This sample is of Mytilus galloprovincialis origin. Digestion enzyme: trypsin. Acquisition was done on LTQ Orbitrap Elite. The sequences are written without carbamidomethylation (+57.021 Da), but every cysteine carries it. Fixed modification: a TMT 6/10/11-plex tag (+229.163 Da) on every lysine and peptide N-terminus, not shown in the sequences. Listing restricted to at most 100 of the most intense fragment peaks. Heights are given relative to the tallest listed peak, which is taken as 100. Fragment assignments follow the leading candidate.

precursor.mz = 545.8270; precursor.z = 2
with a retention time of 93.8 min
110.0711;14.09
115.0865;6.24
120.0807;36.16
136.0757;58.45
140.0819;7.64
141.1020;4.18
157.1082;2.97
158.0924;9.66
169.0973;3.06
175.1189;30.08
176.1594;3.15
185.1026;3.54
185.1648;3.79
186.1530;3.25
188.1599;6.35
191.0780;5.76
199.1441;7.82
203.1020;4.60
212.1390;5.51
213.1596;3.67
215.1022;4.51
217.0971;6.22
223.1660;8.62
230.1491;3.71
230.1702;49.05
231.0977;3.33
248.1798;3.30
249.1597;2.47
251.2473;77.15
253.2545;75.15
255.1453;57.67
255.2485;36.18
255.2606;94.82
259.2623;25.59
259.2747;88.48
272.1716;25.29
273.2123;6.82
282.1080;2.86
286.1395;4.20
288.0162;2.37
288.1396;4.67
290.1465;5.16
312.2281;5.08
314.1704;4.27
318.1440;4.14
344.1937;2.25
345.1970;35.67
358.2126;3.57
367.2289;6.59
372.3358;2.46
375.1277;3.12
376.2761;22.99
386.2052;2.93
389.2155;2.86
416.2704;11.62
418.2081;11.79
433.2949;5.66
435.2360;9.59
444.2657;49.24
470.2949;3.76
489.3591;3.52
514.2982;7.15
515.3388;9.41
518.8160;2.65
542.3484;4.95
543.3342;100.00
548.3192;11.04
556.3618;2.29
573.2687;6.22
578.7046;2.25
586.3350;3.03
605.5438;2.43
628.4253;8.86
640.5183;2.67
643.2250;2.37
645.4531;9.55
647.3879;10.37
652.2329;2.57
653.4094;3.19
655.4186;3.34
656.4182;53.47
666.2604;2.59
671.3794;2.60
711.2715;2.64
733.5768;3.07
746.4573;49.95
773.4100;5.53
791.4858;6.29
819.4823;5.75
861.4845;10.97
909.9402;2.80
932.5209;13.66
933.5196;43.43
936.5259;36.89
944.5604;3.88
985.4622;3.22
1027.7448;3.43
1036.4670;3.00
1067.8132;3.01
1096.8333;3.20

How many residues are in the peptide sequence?
Its length is 7 residues.

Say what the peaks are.
175.1189 = y1, 272.1716 = y2, 435.2360 = y3, 548.3192 = y4, 647.3879 = y5, 746.4573 = y6, 345.1970 = b1, 444.2657 = b2, 543.3342 = b3, 656.4182 = b4, 819.4823 = b5, 157.1082 = y1-H2O, 158.0924 = y1-NH3, 255.1453 = y2-NH3, 418.2081 = y3-NH3, 416.2704 = a2, 515.3388 = a3, 628.4253 = a4, 791.4858 = a5, 312.2281 = int VVL, 136.0757 = Imm-Y, 230.1702 = whole tag

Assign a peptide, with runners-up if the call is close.
DVVLYPR
ID confidence: firm, 99%

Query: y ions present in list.
y1, y2, y3, y4, y5 and y6.

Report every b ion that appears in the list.
b1, b2, b3, b4 and b5.

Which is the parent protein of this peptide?
asparagine--tRNA ligase (MGAL_10B090850, A0A8B6FKR8), residues 313 to 319.

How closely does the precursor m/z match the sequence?
The m/z should be 545.8265 in theory, so the error is +0.8 ppm.